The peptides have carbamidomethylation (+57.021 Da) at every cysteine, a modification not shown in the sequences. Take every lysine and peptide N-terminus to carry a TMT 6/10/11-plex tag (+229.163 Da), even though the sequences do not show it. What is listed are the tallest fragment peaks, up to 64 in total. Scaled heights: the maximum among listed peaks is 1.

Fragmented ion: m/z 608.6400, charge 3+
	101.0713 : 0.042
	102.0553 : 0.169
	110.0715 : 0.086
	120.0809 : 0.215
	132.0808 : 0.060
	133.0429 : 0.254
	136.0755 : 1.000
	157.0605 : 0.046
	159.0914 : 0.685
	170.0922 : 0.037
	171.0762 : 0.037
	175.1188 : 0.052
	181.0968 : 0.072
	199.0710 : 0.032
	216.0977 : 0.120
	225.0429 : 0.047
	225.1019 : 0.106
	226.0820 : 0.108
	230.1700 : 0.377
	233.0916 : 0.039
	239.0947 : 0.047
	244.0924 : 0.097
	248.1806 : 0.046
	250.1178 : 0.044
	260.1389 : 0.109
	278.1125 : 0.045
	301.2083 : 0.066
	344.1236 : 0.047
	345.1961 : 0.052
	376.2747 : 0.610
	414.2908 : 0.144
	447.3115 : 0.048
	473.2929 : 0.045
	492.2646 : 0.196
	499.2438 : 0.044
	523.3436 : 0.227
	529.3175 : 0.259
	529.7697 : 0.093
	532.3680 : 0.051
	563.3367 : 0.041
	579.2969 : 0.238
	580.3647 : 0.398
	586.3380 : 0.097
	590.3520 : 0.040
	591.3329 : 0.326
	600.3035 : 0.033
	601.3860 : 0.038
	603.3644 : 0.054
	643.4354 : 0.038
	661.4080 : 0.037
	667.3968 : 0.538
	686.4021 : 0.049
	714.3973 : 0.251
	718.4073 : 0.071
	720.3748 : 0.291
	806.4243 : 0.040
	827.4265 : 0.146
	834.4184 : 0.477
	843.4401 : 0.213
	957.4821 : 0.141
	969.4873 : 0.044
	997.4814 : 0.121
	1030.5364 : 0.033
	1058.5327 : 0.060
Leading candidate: DFVENYCSGFK
Confidence: high
Also possible: none
PTMs: only the fixed ones
Error: +0.9 ppm
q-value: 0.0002
Species: Oceanidesulfovibrio marinus
Observed mass: 1822.898 Da
Annotated peaks:
	101.0713 : 0.042 unassigned
	102.0553 : 0.169 imm. E
	110.0715 : 0.086 unassigned
	120.0809 : 0.215 imm. F
	132.0808 : 0.060 unassigned
	133.0429 : 0.254 imm. C(cam)
	136.0755 : 1.000 imm. Y
	157.0605 : 0.046 unassigned
	159.0914 : 0.685 unassigned
	170.0922 : 0.037 unassigned
	171.0762 : 0.037 unassigned
	175.1188 : 0.052 unassigned
	181.0968 : 0.072 unassigned
	199.0710 : 0.032 unassigned
	216.0977 : 0.120 EN-CO internal
	225.0429 : 0.047 unassigned
	225.1019 : 0.106 unassigned
	226.0820 : 0.108 EN-H2O internal
	230.1700 : 0.377 intact tag
	233.0916 : 0.039 unassigned
	239.0947 : 0.047 unassigned
	244.0924 : 0.097 EN internal
	248.1806 : 0.046 unassigned
	250.1178 : 0.044 NY-CO internal
	260.1389 : 0.109 unassigned
	278.1125 : 0.045 NY internal
	301.2083 : 0.066 unassigned
	344.1236 : 0.047 unassigned
	345.1961 : 0.052 b1
	376.2747 : 0.610 y1
	414.2908 : 0.144 unassigned
	447.3115 : 0.048 unassigned
	473.2929 : 0.045 unassigned
	492.2646 : 0.196 b2
	499.2438 : 0.044 unassigned
	523.3436 : 0.227 y2
	529.3175 : 0.259 unassigned
	529.7697 : 0.093 unassigned
	532.3680 : 0.051 unassigned
	563.3367 : 0.041 a3
	579.2969 : 0.238 unassigned
	580.3647 : 0.398 y3
	586.3380 : 0.097 unassigned
	590.3520 : 0.040 unassigned
	591.3329 : 0.326 b3
	600.3035 : 0.033 unassigned
	601.3860 : 0.038 unassigned
	603.3644 : 0.054 unassigned
	643.4354 : 0.038 unassigned
	661.4080 : 0.037 unassigned
	667.3968 : 0.538 y4
	686.4021 : 0.049 unassigned
	714.3973 : 0.251 unassigned
	718.4073 : 0.071 unassigned
	720.3748 : 0.291 b4
	806.4243 : 0.040 a5
	827.4265 : 0.146 y5
	834.4184 : 0.477 b5
	843.4401 : 0.213 unassigned
	957.4821 : 0.141 unassigned
	969.4873 : 0.044 a6
	997.4814 : 0.121 b6
	1030.5364 : 0.033 unassigned
	1058.5327 : 0.060 unassigned

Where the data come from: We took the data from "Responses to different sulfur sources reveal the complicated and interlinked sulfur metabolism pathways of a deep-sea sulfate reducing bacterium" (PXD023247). The sample comes from Oceanidesulfovibrio marinus. Conditions of this sample: run type: fraction series; strain: CS1; material: cells. The proteins underwent trypsin digestion. Data were collected with HCD fragmentation on Q Exactive Plus.